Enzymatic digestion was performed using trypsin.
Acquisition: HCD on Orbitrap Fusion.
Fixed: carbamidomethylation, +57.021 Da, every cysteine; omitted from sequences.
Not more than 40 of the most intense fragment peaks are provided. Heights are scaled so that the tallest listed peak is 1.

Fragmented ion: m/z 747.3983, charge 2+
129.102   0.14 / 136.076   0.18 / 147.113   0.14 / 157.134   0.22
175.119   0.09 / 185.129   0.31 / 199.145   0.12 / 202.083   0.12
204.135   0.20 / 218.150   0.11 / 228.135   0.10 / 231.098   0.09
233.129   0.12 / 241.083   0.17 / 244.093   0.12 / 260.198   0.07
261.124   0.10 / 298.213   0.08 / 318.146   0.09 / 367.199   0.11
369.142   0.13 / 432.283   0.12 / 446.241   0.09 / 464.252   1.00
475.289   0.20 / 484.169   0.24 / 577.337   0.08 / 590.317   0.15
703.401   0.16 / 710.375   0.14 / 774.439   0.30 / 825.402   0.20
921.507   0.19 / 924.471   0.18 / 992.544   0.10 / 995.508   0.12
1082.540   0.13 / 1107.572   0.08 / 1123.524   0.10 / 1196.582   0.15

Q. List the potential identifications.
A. LAINSAVDYDTIAK, very high

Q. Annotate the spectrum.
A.
y1-18 129.10
Y immonium 136.08
y1 147.11
a2 157.13
b2 185.13
y2 218.15
b3 298.21
y4 432.28
y6 710.38
y7 825.40
y8 924.47
y9 995.51
y10 1082.54
y11 1196.58
Probably mixed in: EEQDAFALDSQLK, 2+, precursor 747.36. Ions: y2 260.20, y4 475.29, y5 590.32, y6 703.40, y7 774.44, y8 921.51, y9 992.54, y10 1107.57